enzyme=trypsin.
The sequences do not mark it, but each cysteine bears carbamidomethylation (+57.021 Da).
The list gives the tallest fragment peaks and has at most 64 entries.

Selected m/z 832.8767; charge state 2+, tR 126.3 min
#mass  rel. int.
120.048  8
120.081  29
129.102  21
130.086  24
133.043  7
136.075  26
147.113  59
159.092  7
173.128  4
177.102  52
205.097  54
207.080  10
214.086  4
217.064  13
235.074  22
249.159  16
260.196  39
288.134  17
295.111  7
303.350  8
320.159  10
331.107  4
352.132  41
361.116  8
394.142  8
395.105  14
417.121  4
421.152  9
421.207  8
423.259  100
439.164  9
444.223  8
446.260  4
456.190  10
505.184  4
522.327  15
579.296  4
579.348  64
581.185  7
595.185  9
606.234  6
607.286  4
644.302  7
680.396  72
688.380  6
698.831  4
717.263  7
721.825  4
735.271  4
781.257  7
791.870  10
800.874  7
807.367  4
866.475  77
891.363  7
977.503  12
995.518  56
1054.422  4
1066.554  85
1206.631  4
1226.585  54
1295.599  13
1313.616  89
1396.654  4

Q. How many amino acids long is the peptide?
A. Number of residues: 14.

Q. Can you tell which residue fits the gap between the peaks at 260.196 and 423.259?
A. The peaks are 163.063 apart, matching tyrosine (Y) with residue mass 163.063.

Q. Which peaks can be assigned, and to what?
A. 147.113 -> y1 | 260.196 -> y2 | 423.259 -> y3 | 522.327 -> y4 | 579.348 -> y5 | 680.396 -> y6 | 866.475 -> y7 | 995.518 -> y8 | 1066.554 -> y9 | 1226.585 -> y10 | 1313.616 -> y11 | 205.097 -> b2 | 352.132 -> b3 | 439.164 -> b4 | 129.102 -> y1-H2O | 130.086 -> y1-NH3 | 977.503 -> y8-H2O | 1295.599 -> y11-H2O | 1396.654 -> y12-CH4SO | 721.825 -> y12-H2O(2+) | 288.134 -> b3-CH4SO | 421.152 -> b4-H2O | 581.185 -> b5-H2O | 606.234 -> b6-CH4SO | 735.271 -> b7-CH4SO | 781.257 -> b7-H2O | 177.102 -> a2 | 800.874 -> precursor-CH4SO(2+) | 207.080 -> internal M(ox)S-CO | 217.064 -> internal M(ox)S-H2O | 235.074 -> internal M(ox)S | 295.111 -> internal FM(ox) | 320.159 -> internal GVY | 361.116 -> internal CAE | 395.105 -> internal M(ox)SC | 421.207 -> internal TGVY | 444.223 -> internal WTGV | 120.081 -> imm. F | 133.043 -> imm. C(cam) | 136.075 -> imm. Y | 159.092 -> imm. W

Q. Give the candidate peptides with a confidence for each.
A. GFM(ox)SCAEWTGVYIK, probability 0.99

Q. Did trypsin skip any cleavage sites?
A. No.